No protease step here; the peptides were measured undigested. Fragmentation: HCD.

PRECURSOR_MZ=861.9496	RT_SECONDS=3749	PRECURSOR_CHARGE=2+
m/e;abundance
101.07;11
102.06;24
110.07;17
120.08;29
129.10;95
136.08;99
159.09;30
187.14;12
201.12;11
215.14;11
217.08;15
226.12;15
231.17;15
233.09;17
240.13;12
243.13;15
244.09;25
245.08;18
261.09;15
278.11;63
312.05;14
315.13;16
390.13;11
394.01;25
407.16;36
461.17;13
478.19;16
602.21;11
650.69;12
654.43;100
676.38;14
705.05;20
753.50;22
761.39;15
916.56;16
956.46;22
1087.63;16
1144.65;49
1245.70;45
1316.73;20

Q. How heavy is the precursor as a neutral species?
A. Taking the proton mass 1.00728 off the m/z and then multiplying by 2 gives 1721.885 Da.

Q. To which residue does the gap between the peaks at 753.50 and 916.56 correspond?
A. The spacing of 163.06 matches tyrosine (Y), whose residue mass is 163.06.

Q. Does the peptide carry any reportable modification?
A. No, none.

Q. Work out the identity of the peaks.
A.
m/z 231.17: y2
m/z 654.43: y6
m/z 753.50: y7
m/z 916.56: y8
m/z 1087.63: y10
m/z 1144.65: y11
m/z 1245.70: y12
m/z 1316.73: y13
m/z 278.11: b2
m/z 407.16: b3
m/z 478.19: b4
m/z 261.09: b2-17
m/z 390.13: b3-17
m/z 461.17: b4-17
m/z 244.09: int. NE
m/z 315.13: int. NEA
m/z 102.06: Imm-E
m/z 136.08: Imm-Y

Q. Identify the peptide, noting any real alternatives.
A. YNEATGGNYVPRAVLV - 0.99

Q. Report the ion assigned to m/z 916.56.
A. Assignment for m/z 916.56: y8, i.e. the last 8 residues (YVPRAVLV), charge 1+.

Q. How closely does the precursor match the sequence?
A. That is an error of +6.4 ppm, since the calculated m/z is 861.9441.

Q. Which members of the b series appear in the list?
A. b2, b3 and b4.